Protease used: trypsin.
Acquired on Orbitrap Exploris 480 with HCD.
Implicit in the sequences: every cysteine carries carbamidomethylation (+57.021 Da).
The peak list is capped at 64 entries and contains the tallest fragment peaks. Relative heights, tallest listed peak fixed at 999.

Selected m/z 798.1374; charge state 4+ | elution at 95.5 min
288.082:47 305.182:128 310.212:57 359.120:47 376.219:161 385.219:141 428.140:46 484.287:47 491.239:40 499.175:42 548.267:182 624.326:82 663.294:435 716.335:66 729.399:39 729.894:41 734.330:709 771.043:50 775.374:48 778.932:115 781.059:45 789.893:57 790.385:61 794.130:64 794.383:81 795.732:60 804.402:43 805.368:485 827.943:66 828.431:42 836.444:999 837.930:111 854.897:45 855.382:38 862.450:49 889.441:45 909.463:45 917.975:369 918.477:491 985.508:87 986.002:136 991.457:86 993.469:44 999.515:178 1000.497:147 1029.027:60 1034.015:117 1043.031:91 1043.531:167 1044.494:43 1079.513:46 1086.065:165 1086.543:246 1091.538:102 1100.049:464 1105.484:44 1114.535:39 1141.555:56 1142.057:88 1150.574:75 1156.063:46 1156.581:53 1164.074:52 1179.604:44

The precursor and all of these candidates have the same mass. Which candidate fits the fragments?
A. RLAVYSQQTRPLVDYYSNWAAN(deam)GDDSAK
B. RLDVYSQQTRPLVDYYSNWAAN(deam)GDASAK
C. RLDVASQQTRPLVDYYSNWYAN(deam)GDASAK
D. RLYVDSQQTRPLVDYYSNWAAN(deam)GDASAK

Candidate B.

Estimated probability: 0.99
Interpreted peaks: 836.444: b14(2+); 734.330: y8; 918.477: b15(2+) isotope; 805.368: y9; 1100.049: b18(2+); 663.294: y7; 917.975: b15(2+); 548.267: y6; 999.515: b16(2+); 1043.531: b17(2+) isotope; 376.219: y4; 385.219: b3; 305.182: y3; 1034.015: b17-18(2+); 778.932: b13(2+); 1091.538: b9; 1043.031: b17(2+); 991.457: y10; 624.326: b10(2+); 827.943: b14-17(2+); 795.732: b19(3+); 310.212: PLV internal; 862.450: b7; 484.287: b4; 288.082: N(deam)GD internal; 359.120: AN(deam)GD internal; 909.463: b15-17(2+); 1105.484: y11; 729.894: b12(2+) isotope; 491.239: y5; 729.399: b12(2+)